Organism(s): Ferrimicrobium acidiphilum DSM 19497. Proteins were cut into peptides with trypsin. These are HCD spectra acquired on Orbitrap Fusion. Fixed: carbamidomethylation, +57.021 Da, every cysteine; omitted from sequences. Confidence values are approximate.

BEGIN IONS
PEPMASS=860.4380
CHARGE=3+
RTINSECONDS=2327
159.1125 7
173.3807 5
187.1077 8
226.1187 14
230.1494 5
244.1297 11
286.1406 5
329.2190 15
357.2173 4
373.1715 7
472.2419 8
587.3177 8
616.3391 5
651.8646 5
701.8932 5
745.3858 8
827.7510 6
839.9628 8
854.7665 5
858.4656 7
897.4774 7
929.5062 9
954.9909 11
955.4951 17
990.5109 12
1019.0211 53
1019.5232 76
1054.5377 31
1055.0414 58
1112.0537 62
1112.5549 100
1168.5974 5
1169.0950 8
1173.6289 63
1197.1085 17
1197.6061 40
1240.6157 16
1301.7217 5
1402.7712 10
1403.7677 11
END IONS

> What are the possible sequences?
VSGLDAGADDYLTKPFALEELQAR
Estimated probability: 0.99
Could also be: none in contention

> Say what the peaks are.
159.1125	a(2)+
187.1077	b(2)+
226.1187	b(3)-H2O+
230.1494	internal TK
244.1297	b(3)+
286.1406	internal GLD
329.2190	a(4)+
357.2173	b(4)+
373.1715	internal SGLD
472.2419	b(5)+
587.3177	y(10)++
616.3391	y(5)+
701.8932	y(12)++
745.3858	y(6)+
839.9628	y(14)++
854.7665	precursor-NH3+++
858.4656	y(7)+
897.4774	y(15)++
929.5062	y(8)+
954.9909	y(16)++
955.4951	y(16)++ isotope
990.5109	y(17)++
1019.0211	y(18)++
1019.5232	y(18)++ isotope
1054.5377	y(19)++
1055.0414	y(19)++ isotope
1112.0537	y(20)++
1112.5549	y(20)++ isotope
1168.5974	y(21)++
1169.0950	y(21)++ isotope
1173.6289	y(10)+
1197.1085	y(22)++
1197.6061	y(22)++ isotope
1240.6157	y(23)++
1301.7217	y(11)+
1402.7712	y(12)+
1403.7677	y(12)+ isotope

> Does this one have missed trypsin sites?
Count: 0.